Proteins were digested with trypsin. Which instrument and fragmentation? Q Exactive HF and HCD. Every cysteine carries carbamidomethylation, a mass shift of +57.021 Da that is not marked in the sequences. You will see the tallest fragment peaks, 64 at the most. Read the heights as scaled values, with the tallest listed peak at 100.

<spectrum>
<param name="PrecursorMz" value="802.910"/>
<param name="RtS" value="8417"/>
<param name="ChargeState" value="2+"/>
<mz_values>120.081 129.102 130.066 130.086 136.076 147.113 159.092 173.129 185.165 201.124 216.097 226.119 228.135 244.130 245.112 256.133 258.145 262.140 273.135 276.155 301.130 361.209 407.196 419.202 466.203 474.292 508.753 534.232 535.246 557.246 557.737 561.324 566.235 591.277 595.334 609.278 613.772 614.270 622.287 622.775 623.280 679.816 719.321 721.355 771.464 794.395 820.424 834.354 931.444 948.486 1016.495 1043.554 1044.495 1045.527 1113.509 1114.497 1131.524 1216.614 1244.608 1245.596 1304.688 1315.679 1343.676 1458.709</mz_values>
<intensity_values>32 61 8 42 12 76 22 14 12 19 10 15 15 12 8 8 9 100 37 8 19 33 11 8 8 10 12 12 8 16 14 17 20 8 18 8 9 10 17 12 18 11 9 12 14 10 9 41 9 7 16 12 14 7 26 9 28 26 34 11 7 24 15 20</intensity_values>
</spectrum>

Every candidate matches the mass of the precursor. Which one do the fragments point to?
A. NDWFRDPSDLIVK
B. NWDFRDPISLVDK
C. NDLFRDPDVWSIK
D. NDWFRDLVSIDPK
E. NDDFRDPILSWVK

The answer is B.

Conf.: very strong
Annotation:
| m/z | ion |
|---|---|
| 120.081 | Imm-F |
| 129.102 | y1-H2O |
| 130.086 | y1-NH3 |
| 147.113 | y1 |
| 159.092 | Imm-W |
| 173.129 | internal IS-CO |
| 201.124 | internal IS |
| 244.130 | y2-H2O |
| 245.112 | y2-NH3 |
| 262.140 | y2 |
| 273.135 | a2 |
| 301.130 | b2 |
| 361.209 | y3 |
| 419.202 | internal DFR |
| 466.203 | b7(2+) |
| 474.292 | y4 |
| 534.232 | internal DFRD |
| 561.324 | y5 |
| 595.334 | y10(2+) |
| 719.321 | b5 |
| 771.464 | y7 |
| 794.395 | p-NH3(2+) |
| 834.354 | b6 |
| 1016.495 | a8 |
| 1044.495 | b8 |
| 1113.509 | b9-H2O |
| 1114.497 | b9-NH3 |
| 1131.524 | b9 |
| 1216.614 | a10 |
| 1244.608 | b10 |
| 1304.688 | y11 |
| 1315.679 | a11 |
| 1343.676 | b11 |
| 1458.709 | b12 |